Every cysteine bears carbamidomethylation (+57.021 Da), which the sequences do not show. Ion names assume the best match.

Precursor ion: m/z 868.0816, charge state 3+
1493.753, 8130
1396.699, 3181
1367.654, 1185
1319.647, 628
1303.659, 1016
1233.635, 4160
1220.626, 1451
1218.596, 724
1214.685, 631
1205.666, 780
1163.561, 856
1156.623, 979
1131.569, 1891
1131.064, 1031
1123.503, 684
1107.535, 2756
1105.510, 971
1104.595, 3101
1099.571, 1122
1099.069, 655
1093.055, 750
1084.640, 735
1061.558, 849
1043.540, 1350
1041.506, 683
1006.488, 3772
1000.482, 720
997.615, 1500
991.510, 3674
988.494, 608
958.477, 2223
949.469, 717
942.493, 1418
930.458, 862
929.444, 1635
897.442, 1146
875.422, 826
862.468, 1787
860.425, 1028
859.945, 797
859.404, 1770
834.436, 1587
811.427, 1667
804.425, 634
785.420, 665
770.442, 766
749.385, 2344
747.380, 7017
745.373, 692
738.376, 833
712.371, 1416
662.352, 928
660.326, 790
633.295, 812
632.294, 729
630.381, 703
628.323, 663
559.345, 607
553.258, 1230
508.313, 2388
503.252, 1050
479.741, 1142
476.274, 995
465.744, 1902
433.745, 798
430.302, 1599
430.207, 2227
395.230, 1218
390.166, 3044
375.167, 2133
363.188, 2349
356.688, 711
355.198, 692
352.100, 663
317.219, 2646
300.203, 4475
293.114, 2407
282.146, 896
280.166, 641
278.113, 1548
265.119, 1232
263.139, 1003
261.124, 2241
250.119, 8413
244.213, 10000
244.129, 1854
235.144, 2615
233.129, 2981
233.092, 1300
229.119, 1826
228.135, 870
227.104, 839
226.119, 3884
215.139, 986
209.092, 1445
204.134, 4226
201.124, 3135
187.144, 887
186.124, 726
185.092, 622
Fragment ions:
235.144 y4^2
1493.753 y12
747.380 y12^2
862.468 y8-17
Leading candidate: SVSAFGYSYM[Oxidation]HWYQQKPGQPPK
Certainty: very low, 35%
Runners-up: ARKENGPHYDIVPGNDPAYM[Oxidation]EGR (very low, 15%); another sequence or form (low, 50%)
Neutral mass: 2601.223 Da
Further peaks fit a co-eluting peptide: DKPYEIELSWISEK [z=2] - b2 244.129, y3 363.188, y4 476.274, y5 662.352, y6 749.385, b8 988.494, y8 991.510, y9 1104.595, y10 1233.635, y11 1396.699

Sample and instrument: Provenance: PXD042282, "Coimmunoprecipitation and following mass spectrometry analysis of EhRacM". Species sampled: Entamoeba histolytica HM-1:IMSS. Digestion: trypsin. These spectra were measured on Orbitrap Fusion Lumos.